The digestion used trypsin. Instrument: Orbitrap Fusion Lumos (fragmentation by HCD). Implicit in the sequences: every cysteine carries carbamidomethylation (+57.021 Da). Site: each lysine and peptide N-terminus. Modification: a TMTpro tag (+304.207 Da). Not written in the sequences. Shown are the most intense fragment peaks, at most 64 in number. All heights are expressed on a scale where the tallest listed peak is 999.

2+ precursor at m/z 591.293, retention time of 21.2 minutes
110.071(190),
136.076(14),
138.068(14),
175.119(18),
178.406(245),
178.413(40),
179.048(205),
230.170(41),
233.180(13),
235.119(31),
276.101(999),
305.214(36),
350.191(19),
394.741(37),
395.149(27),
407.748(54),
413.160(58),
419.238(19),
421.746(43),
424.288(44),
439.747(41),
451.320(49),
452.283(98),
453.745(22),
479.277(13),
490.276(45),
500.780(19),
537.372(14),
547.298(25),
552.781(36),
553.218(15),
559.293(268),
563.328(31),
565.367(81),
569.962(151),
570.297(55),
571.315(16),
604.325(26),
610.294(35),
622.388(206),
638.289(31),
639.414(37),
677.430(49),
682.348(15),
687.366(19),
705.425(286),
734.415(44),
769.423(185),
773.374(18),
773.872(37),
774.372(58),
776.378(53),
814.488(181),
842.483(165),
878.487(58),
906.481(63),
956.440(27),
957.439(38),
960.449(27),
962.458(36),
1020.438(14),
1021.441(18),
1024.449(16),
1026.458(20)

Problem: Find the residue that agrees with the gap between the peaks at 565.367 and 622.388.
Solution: Between the peaks lies a gap of 57.021, matching glycine (G), for which the residue mass is 57.021.

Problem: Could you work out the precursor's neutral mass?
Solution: 1180.571 Da [(m/z − 1.00728) × 2].

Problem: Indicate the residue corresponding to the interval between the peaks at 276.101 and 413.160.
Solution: A residue mass of 137.059, that of histidine (H), matches the observed gap of 137.059.

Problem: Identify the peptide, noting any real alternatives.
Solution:
- FLGM[+15.9949]HPC (99%)

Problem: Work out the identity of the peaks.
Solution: 110.071 H immonium | 179.048 y1 | 235.119 HP internal | 276.101 y2 | 305.214 tag ion | 395.149 y3-H2O | 413.160 y3 | 424.288 a1 | 452.283 b1 | 453.745 b5^2 | 537.372 a2 | 553.218 y5-CH4SO | 559.293 parent-CH4SO^2 | 565.367 b2 | 622.388 b3 | 705.425 b4-CH4SO | 769.423 b4 | 842.483 b5-CH4SO | 878.487 a5 | 906.481 b5

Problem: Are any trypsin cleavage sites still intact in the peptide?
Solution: Zero missed sites.

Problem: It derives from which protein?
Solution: Coatomer subunit gamma-1 (COPG1, Q9Y678), residues 807 to 813.

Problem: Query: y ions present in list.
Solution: y1, y2 and y3.

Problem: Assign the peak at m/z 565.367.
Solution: That peak, m/z 565.367, is b2: the first 2 residues (FL), charge 1+.